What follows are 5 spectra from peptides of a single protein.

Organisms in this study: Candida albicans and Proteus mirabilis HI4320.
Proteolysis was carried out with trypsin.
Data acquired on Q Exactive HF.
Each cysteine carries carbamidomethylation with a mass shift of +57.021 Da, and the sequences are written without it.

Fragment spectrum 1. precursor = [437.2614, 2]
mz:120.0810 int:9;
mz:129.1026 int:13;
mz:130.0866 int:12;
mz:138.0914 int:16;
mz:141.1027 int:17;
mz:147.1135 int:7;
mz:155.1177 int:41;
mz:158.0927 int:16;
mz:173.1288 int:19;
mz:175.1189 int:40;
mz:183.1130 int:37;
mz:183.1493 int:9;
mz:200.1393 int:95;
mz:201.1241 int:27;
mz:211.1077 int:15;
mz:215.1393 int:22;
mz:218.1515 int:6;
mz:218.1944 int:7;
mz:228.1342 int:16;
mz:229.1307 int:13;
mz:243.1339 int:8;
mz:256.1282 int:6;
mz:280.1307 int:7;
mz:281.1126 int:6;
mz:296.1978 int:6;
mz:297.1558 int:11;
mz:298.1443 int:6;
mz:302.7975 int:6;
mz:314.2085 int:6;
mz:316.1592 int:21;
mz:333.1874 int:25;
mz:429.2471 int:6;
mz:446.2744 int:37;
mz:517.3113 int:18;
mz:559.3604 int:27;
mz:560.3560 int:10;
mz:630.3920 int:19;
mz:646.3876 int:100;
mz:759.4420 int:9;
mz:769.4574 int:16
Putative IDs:
1) NLSLLSAR - 99%
Peak assignments:
646.3876	y6
200.1393	a2
175.1189	y1
183.1130	int LS-H2O
446.2744	y4
201.1241	int LS
559.3604	y5
333.1874	y3
316.1592	y3-NH3
173.1288	int LS-CO
158.0927	y1-NH3
228.1342	b2
211.1077	b2-NH3
229.1307	y2-NH3
297.1558	b3-H2O
429.2471	y4-NH3
296.1978	int LSL-H2O
314.2085	int LSL

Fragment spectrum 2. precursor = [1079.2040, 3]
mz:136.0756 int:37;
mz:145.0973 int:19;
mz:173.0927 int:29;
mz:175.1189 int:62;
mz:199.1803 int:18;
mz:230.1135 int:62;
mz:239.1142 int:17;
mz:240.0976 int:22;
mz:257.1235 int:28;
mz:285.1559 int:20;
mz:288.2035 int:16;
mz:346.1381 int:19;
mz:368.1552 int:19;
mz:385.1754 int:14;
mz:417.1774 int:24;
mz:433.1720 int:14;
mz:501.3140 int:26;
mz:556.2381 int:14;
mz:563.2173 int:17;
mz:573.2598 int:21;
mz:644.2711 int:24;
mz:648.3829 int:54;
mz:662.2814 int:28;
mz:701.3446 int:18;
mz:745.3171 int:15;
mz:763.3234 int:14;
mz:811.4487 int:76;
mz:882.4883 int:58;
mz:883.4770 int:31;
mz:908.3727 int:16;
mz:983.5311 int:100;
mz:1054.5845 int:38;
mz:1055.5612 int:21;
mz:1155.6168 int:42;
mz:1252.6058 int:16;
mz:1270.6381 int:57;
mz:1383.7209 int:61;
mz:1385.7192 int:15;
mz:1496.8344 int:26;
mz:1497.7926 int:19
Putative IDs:
1) TAGMSDVTYQTSQQQLILDTATAYFNVLR - 99%
Peak assignments:
983.5311	y8
811.4487	y6
175.1189	y1
230.1135	b3
1383.7209	y12
882.4883	y7
1270.6381	y11
648.3829	y5
1155.6168	y10
1054.5845	y9
136.0756	immonium Y
173.0927	b2
257.1235	int QQ
662.2814	b7
1496.8344	y13
501.3140	y4
644.2711	b7-H2O
145.0973	a2
563.2173	b6
288.2035	y2
908.3727	b9-H2O
745.3171	b8-H2O
1385.7192	y24-H2O++
763.3234	b8
433.1720	int MSDV

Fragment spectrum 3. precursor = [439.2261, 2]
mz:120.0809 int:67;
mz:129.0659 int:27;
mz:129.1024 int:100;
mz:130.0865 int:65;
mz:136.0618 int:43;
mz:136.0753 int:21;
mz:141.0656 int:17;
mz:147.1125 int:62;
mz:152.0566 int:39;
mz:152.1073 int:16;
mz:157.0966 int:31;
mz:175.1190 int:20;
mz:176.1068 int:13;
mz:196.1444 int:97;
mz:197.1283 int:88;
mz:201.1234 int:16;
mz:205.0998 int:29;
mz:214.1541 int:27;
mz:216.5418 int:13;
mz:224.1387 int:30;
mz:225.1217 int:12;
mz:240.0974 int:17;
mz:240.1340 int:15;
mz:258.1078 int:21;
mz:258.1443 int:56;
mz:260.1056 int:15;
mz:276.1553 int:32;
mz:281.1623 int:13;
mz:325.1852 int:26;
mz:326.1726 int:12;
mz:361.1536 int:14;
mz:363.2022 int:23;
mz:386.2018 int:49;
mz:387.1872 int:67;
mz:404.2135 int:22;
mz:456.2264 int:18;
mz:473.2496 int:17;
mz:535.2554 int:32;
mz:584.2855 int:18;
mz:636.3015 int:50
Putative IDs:
1) QLTMQEK - 99%
Peak assignments:
129.1024	y1-H2O
387.1872	y3-NH3
130.0865	y1-NH3
147.1125	y1
258.1443	y2-H2O
636.3015	y5
386.2018	y3-H2O
276.1553	y2
535.2554	y4
224.1387	b2-H2O
214.1541	a2
325.1852	b3-H2O
404.2135	y3
258.1078	int QE
584.2855	b5-H2O
456.2264	b4-H2O
240.0974	int QE-H2O
260.1056	int MQ
361.1536	int TMQ
225.1217	b2-NH3
326.1726	b3-NH3

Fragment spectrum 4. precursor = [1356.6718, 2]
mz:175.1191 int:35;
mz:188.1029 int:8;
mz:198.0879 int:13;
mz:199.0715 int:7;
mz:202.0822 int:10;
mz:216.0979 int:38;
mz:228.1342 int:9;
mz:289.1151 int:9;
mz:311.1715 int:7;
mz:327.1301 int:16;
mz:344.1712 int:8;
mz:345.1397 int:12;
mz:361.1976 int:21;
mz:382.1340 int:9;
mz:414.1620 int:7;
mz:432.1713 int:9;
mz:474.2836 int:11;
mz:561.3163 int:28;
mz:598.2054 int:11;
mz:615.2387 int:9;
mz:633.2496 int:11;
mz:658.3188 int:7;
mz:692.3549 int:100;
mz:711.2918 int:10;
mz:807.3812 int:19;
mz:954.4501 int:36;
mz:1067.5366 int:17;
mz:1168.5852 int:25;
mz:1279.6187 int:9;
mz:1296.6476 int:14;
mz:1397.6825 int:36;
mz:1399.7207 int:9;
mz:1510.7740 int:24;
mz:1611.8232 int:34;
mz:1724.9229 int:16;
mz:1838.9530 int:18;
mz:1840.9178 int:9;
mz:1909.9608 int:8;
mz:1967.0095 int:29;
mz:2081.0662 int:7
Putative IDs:
1) NTESNSLGANLTLTQTIFDMSLWR - 99%
Peak assignments:
692.3549	y5
216.0979	b2
1397.6825	y11
954.4501	y7
175.1191	y1
1611.8232	y13
1967.0095	y17
561.3163	y4
1168.5852	y9
1510.7740	y12
361.1976	y2
807.3812	y6
1838.9530	y15
1067.5366	y8
1724.9229	y14
327.1301	b3-H2O
1296.6476	y10
198.0879	b2-H2O
345.1397	b3
474.2836	y3
633.2496	b6
202.0822	int SN
432.1713	b4
615.2387	b6-H2O
228.1342	int NL
289.1151	int SNS
1279.6187	y10-NH3
344.1712	y2-NH3
188.1029	a2
414.1620	b4-H2O
199.0715	b2-NH3

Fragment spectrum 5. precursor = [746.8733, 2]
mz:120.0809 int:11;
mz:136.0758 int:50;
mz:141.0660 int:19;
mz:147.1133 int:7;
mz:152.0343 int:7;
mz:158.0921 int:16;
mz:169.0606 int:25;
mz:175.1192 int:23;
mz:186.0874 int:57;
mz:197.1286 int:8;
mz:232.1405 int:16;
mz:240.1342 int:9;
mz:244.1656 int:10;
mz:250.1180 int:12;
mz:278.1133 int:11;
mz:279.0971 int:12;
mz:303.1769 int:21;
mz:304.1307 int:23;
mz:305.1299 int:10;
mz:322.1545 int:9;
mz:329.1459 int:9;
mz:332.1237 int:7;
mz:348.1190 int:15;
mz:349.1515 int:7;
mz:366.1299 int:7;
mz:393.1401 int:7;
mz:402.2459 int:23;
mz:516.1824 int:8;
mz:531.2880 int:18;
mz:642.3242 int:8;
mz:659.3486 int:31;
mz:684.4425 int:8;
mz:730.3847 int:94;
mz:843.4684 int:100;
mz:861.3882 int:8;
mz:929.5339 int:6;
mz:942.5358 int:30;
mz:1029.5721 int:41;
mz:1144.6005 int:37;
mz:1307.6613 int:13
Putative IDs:
1) ANYDSVLAQEVAGR - 99%
Peak assignments:
843.4684	y8
730.3847	y7
186.0874	b2
136.0758	immonium Y
1029.5721	y10
1144.6005	y11
659.3486	y6
942.5358	y9
169.0606	b2-NH3
175.1192	y1
402.2459	y4
303.1769	y3
531.2880	y5
232.1405	y2
158.0921	a2
348.1190	int YDS-H2O
1307.6613	y12
250.1180	int NY-CO
279.0971	int YD
278.1133	int NY
329.1459	int AQE
642.3242	y6-NH3
366.1299	int YDS
393.1401	int NYD
332.1237	b3-NH3
349.1515	b3

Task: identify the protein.
Outer membrane protein TolC (tolC, B4EW37, Proteus mirabilis).

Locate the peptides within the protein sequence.
NTESNSLGANLTLTQTIFDMSLWR (81-104), QLTMQEK (105-111), TAGMSDVTYQTSQQQLILDTATAYFNVLR (112-140), ANYDSVLAQEVAGR (181-194), NLSLLSAR (242-249).

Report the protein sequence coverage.
Coverage = 82/465 residues = 18%.